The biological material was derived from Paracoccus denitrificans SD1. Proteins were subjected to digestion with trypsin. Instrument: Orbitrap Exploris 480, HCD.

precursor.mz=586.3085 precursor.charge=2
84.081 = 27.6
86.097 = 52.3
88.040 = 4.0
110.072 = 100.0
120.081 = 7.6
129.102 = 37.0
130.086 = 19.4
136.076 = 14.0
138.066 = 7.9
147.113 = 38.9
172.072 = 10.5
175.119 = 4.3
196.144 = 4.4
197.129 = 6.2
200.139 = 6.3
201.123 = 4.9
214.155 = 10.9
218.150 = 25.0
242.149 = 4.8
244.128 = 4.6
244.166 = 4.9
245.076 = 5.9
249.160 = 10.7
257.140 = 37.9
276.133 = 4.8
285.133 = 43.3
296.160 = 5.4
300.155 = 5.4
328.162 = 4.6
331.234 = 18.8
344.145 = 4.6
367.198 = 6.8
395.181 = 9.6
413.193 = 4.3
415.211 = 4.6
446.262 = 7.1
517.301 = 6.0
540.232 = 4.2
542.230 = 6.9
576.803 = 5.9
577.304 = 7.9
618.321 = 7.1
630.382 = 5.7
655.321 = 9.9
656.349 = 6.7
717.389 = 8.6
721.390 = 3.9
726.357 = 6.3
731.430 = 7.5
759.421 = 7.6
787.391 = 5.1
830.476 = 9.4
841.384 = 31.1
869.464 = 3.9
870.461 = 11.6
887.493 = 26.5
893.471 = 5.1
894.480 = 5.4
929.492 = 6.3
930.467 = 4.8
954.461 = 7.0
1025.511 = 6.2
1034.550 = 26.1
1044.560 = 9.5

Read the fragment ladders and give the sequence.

Precursor m/z = 586.3085, charge = 2+, neutral mass = 1170.602 Da.

y ions read from the C-terminal end; the starting point is water plus a proton (19.018):
y1 147.113: +128.095 = K
y2 218.150: +71.037 = A
y3 331.234: +113.084 = L/I
y4 446.262: +115.028 = D
y5 517.301: +71.039 = A
y6 630.382: +113.081 = L/I
y7 759.421: +129.039 = E
y8 887.493: +128.072 = Q
y9 1034.550: +147.057 = F
Last y -> MH+ (whole peptide): 137.06 = H

Stepping through the b ions from the N-terminus, beginning from a proton (1.007):
b2 285.133: +284.126 = a gap that could be F + H
b3 413.193: +128.060 = Q
b4 542.230: +129.037 = E
b5 655.321: +113.091 = L/I
b6 726.357: +71.036 = A
b7 841.384: +115.027 = D
b8 954.461: +113.077 = L/I
b9 1025.511: +71.050 = A
Step from the final b ion to the whole peptide (MH+ - H2O): 128.09 = K

The peptide comes out as HFQELADLAK, calculated mass 1170.603 Da. The mass differences alone cannot distinguish L from I.

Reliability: high
Peak labels:
147.113 → y_1 +K
218.150 → y_2 +A
331.234 → y_3 +L
446.262 → y_4 +D
517.301 → y_5 +A
630.382 → y_6 +L
759.421 → y_7 +E
887.493 → y_8 +Q
1034.550 → y_9 +F
285.133 → b_2 +HF
413.193 → b_3 +Q
542.230 → b_4 +E
655.321 → b_5 +L
328.162 → b_5++
726.357 → b_6 +A
841.384 → b_7 +D
954.461 → b_8 +L
1025.511 → b_9 +A
129.102 → y_1-H2O
130.086 → y_1-NH3
200.139 → y_2-H2O
201.123 → y_2-NH3
869.464 → y_8-H2O
870.461 → y_8-NH3
395.181 → b_3-H2O
257.140 → a_2
577.304 → precursor-H2O++
276.133 → internal FQ
300.155 → internal LAD
84.081 → imm(K-NH3)
86.097 → imm(L/I)
88.040 → imm(D)
110.072 → imm(H)
120.081 → imm(F)